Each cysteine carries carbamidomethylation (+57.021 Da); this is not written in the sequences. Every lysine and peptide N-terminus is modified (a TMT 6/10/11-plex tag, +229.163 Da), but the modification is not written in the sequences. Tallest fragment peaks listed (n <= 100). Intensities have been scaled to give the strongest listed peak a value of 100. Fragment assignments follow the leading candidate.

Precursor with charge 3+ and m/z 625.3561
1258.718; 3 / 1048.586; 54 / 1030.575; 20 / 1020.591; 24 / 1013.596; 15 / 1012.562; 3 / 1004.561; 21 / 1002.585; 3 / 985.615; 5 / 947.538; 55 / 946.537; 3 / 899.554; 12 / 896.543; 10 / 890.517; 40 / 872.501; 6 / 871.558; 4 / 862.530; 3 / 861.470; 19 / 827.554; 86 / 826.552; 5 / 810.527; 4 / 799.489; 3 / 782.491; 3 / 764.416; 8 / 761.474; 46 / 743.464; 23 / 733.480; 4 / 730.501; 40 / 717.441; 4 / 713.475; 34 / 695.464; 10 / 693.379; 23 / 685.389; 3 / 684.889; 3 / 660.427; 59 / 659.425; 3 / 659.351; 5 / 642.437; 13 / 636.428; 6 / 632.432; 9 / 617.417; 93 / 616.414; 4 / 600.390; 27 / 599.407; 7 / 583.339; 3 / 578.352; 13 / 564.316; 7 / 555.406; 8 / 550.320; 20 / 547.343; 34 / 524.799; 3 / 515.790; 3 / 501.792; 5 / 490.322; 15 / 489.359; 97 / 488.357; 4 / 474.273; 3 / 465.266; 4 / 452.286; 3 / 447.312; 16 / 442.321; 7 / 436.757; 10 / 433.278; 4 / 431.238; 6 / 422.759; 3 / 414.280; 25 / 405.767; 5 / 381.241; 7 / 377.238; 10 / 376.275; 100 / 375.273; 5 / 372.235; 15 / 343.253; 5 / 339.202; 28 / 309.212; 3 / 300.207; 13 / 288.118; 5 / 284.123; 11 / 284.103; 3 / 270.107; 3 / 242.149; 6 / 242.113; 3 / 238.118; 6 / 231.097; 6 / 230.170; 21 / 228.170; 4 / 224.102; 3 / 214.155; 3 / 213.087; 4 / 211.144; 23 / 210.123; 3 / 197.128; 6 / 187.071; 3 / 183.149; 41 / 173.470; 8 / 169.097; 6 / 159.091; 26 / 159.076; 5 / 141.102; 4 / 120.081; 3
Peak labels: {"159.091": "imm. W", "230.170": "cleaved tag", "284.123": "int PAD", "343.253": "b1", "376.275": "y1", "431.238": "y6^2", "442.321": "b2", "447.312": "y2", "555.406": "b3", "578.352": "y3", "642.437": "b4", "693.379": "y4", "695.464": "b5-18", "713.475": "b5", "764.416": "y5", "861.470": "y6", "871.558": "a6", "899.554": "b6", "1013.596": "b7"}
Proposed peptide: LVLSAWNPADMAK
Chance of being right: 0.99
Other candidates: none found
PTMs: only the fixed ones
Elemental formula: C80[13C]8H142N18[15N]2O22S
Precursor mass error: -3.9 ppm
Cleavages seen: 12 of 12
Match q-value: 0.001
Source protein: Thymidylate synthase (CTHT_0019530, G0S337)
Position in protein: 183-195
Protein's organism: Chaetomium thermophilum
Order taken from the database: none

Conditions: Sample: Thermochaetoides thermophila. The digestion used trypsin. The mass spectrometer used was Q Exactive Plus, with HCD as the fragmentation method.